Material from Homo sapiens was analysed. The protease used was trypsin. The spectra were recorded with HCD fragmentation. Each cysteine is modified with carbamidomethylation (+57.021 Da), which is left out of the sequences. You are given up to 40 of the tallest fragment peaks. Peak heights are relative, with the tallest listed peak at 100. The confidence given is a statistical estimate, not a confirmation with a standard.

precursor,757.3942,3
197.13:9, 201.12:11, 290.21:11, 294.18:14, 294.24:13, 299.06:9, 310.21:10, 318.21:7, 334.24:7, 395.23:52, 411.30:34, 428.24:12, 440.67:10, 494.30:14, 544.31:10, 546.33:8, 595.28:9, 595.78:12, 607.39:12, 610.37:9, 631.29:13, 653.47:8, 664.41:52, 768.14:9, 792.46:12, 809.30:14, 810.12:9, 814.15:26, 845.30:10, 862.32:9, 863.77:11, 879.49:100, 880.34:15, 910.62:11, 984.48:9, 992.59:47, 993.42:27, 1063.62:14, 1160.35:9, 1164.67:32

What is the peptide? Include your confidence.
SSGDSEM[Oxidation]VALLTALSQGLVTFK
Estimated confidence: secure

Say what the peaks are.
201.12 -> int LS | 294.18 -> y2+ | 395.23 -> y3+ | 494.30 -> y4+ | 607.39 -> y5+ | 664.41 -> y6+ | 792.46 -> y7+ | 809.30 -> b8+ | 862.32 -> b9-H2O+ | 879.49 -> y8+ | 880.34 -> b9+ | 992.59 -> y9+ | 993.42 -> b10+ | 1063.62 -> y10+ | 1164.67 -> y11+

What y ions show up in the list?
y2, y3, y4, y5, y6, y7, y8, y9, y10 and y11.